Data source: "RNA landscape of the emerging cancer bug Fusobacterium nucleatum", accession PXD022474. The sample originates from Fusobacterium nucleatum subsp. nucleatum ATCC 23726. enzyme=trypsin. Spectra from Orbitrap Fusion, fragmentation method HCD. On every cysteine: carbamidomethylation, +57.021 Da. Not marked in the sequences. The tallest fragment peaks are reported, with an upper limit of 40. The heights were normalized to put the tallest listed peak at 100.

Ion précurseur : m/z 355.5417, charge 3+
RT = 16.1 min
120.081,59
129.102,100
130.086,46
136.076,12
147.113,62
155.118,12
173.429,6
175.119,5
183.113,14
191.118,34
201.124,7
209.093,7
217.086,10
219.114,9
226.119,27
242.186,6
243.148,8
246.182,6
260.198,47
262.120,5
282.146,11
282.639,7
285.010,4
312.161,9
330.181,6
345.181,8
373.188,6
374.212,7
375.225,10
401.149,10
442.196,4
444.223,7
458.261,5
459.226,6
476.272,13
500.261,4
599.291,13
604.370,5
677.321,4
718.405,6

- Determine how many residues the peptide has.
  Number of residues: 9.

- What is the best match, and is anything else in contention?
  KAFNKTDLK - high

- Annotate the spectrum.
  - y1, 147.113
- y2, 260.198
- y3, 375.225
- y4, 476.272
- y5, 604.370
- y6, 718.405
- y1-H2O, 129.102
- y1-NH3, 130.086
- y2-H2O, 242.186
- y4-H2O, 458.261
- b2-NH3, 183.113
- b3-NH3, 330.181
- b4-NH3, 444.223
- int AF-CO, 191.118
- int AF, 219.114
- int NK, 243.148
- int FN, 262.120
- int KTD, 345.181
- immonium F, 120.081

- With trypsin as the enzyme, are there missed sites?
  The peptide has 2, after K1 and K5.